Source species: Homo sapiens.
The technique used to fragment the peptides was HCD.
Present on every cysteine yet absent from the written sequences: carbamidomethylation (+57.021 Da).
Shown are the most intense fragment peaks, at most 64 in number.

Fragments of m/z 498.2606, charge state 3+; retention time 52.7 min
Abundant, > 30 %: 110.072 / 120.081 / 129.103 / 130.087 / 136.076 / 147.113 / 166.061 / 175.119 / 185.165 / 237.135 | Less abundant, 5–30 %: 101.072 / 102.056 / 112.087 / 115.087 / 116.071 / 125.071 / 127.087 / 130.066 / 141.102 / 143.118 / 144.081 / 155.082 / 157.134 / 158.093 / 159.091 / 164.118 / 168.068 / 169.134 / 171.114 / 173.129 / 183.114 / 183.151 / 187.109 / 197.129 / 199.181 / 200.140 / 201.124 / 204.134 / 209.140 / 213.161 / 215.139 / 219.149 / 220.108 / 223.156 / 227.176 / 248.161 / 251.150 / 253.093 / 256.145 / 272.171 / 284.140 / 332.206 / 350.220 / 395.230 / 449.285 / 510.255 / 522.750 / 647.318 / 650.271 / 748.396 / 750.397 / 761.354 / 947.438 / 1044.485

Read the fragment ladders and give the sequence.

Since the precursor at m/z 498.2606 has charge 3+, its neutral mass is 1491.760 Da.

y series, C-terminal end first, starting from the mass of water plus a proton (19.018):
y1 147.113: +128.095 = K
y2 248.161: +101.048 = T
y3 395.230: +147.069 = F
y4 510.255: +115.025 = D
y5 647.318: +137.063 = H
y6 761.354: +114.036 = N
y7 947.438: +186.084 = W
y8 1044.485: +97.047 = P
Taking the last y ion from MH+ leaves 448.28 = an open gap

b ladder, read from the N-terminal end, beginning with a proton (1.007):
b2 237.135: +236.128 = possibly H + V
b3 350.220: +113.085 = L/I
b4 449.285: +99.065 = V

The steps fix [gap 236.128]LVPWNHDFTK, where a mass stands for residues that they leave open. I and L are not distinguished.

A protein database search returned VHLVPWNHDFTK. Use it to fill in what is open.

236.128 Da is VH, whose residues add up to 236.127.
Total: 1491.762 Da calculated, 1491.760 Da from the precursor.

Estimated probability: 99%
Labelled peaks: 110.072 [imm. H], 120.081 [imm. F], 129.103 [y(1)-H2O], 237.135 [b(2)], 147.113 [y(1)], 130.087 [y(1)-NH3], 185.165 [int(LV-CO)], 350.220 [b(3)], 159.091 [imm. W], 522.750 [y(8)++], 251.150 [int(HL)], 209.140 [a(2)], 647.318 [y(5)], 761.354 [y(6)], 213.161 [int(LV)], 223.156 [int(HL-CO)], 332.206 [b(3)-H2O], 248.161 [y(2)], 1044.485 [y(8)], 650.271 [int(PWNHD)], 510.255 [y(4)], 395.230 [y(3)], 947.438 [y(7)], 197.129 [int(VP)], 449.285 [b(4)], 256.145 [int(PW-CO)], 116.071 [y(2)-NH3++], 284.140 [int(PW)], 253.093 [int(HD)], 169.134 [int(VP-CO)]